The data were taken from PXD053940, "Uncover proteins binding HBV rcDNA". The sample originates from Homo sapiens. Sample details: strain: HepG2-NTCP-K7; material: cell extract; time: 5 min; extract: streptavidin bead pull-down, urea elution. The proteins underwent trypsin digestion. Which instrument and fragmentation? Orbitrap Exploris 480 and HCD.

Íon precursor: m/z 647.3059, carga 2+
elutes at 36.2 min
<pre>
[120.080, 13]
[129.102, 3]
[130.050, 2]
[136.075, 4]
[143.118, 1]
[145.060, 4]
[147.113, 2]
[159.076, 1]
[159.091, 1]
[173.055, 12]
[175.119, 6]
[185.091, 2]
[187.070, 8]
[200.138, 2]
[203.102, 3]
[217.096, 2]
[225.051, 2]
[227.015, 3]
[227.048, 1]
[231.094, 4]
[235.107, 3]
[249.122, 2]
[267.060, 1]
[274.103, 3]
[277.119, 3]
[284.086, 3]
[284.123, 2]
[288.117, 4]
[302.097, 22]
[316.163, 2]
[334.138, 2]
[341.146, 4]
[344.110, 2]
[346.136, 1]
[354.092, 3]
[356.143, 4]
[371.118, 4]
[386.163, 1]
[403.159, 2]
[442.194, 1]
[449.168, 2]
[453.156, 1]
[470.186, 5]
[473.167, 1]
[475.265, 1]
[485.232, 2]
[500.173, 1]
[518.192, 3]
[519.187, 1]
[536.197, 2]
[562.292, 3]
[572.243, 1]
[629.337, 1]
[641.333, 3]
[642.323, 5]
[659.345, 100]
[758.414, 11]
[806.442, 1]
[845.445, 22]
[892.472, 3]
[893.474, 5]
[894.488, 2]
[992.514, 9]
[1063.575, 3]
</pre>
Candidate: DGEFSVPSSNVR
Estimated confidence: high, 99%
Modified residues: none | Calculated mass: 1292.5997 Da | Precursor mass error: -1.9 ppm | Backbone bonds with an ion: 8 of 11 | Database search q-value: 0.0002 | Source protein: Paternally-expressed gene 3 protein (PEG3, Q9GZU2) | Measured neutral mass: 1292.597 Da | Order not fixed by the main ion series: D1-G2, S9-V11
Fragment assignments: {"y1": 175.119, "y4": 475.265, "y5": 562.292, "y6": 659.345, "y7": 758.414, "y8": 845.445, "y9": 992.514, "b2": 173.055, "b3": 302.097, "b4": 449.168, "b5": 536.197, "y6-H2O": 641.333, "y6-NH3": 642.323, "b3-H2O": 284.086, "b5-H2O": 518.192, "a2": 145.060, "a3": 274.103, "int. GE-CO": 159.076, "int. PS": 185.091, "int. GE": 187.070, "int. FS-H2O": 217.096, "int. FS": 235.107, "int. EF-CO": 249.122, "int. EF": 277.119, "int. GEF": 334.138, "int. PSSN": 386.163, "int. PSSNV": 485.232, "Imm-F": 120.080}